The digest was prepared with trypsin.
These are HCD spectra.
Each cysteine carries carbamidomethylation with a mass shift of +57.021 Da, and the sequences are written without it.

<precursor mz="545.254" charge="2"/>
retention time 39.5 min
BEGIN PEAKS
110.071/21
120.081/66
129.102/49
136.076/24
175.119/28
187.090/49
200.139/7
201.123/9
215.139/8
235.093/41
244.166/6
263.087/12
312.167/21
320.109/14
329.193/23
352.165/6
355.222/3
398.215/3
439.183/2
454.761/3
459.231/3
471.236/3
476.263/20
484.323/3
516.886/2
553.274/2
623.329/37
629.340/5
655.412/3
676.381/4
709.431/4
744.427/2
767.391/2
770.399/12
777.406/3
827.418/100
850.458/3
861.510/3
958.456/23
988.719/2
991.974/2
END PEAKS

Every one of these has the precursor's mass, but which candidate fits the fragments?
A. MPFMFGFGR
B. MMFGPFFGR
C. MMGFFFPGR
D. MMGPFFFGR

Final answer: C, MMGFFFPGR. Ion types: b and y; matched: 2 for A, 6 for B, 10 for C and 6 for D.

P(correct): 99%
Peak identities: 120.081 is immonium F; 175.119 is y1+; 235.093 is a2+; 263.087 is b2+; 312.167 is y5++; 320.109 is b3+; 329.193 is y3+; 352.165 is internal GFF; 459.231 is y4-NH3+; 476.263 is y4+; 623.329 is y5+; 770.399 is y6+; 827.418 is y7+; 958.456 is y8+